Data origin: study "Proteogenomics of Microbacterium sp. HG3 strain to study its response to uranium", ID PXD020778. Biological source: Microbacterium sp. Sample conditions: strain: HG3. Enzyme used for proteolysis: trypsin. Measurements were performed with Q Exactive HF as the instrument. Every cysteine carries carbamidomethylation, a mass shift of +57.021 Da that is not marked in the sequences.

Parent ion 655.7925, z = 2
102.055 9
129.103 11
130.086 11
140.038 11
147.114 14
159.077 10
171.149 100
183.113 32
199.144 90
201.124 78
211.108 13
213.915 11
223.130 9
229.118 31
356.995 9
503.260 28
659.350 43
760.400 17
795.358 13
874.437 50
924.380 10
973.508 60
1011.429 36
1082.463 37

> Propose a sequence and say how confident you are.
EVASEEQDFEK (confidence 99%)

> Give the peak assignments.
147.114 is y1, 795.358 is y6, 924.380 is y7, 1011.429 is y8, 1082.463 is y9, 229.118 is b2, 129.103 is y1-H2O, 130.086 is y1-NH3, 211.108 is b2-H2O, 102.055 is a1, 201.124 is a2